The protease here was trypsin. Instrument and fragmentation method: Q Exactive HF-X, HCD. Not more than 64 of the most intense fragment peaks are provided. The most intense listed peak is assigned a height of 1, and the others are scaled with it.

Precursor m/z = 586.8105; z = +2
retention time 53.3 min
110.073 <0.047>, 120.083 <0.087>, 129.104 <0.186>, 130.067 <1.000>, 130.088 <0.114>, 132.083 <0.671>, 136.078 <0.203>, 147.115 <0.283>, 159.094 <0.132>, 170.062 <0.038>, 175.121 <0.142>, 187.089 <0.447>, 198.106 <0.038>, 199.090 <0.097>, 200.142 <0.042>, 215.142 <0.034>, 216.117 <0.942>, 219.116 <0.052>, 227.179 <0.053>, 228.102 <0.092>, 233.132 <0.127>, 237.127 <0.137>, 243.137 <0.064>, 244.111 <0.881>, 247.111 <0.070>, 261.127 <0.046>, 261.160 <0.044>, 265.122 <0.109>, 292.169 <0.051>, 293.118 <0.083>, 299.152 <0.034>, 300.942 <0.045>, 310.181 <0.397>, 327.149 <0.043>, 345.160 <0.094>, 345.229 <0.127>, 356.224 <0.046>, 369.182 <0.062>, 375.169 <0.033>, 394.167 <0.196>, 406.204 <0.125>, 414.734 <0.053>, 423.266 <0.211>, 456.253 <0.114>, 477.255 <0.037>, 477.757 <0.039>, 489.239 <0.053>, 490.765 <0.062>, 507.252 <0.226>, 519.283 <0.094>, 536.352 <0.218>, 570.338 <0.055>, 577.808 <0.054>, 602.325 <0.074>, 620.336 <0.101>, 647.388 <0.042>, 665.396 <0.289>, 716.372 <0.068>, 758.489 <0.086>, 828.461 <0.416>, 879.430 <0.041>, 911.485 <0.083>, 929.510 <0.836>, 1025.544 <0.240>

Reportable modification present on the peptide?
No.

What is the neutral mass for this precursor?
It comes to 1171.606 Da, via (m/z − 1.00728) × 2.

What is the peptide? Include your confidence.
GWTYELLYK - firm

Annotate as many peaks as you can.
216.12 (a2), 244.11 (b2), 929.51 (y7), 828.46 (y6), 310.18 (y2), 665.40 (y5), 147.12 (y1), 507.25 (internal TYEL), 536.35 (y4), 423.27 (y3), 136.08 (imm Y), 394.17 (internal TYE), 129.10 (y1-H2O), 237.13 (internal TY-CO), 159.09 (imm W), 406.20 (internal YEL), 130.09 (y1-NH3), 456.25 (y7-H2O^2), 265.12 (internal TY), 345.16 (b3), 293.12 (internal YE), 247.11 (internal TY-H2O), 243.14 (internal EL), 577.81 (p-H2O^2), 227.18 (internal LL), 414.73 (y6^2), 292.17 (y2-H2O), 356.22 (internal ELL), 327.15 (b3-H2O), 647.39 (y5-H2O), 215.14 (internal EL-CO)

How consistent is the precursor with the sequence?
A theoretical m/z of 586.8030 puts the error at +12.9 ppm.

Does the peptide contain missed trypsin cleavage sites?
The peptide contains none.

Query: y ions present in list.
y1, y2, y3, y4, y5, y6 and y7.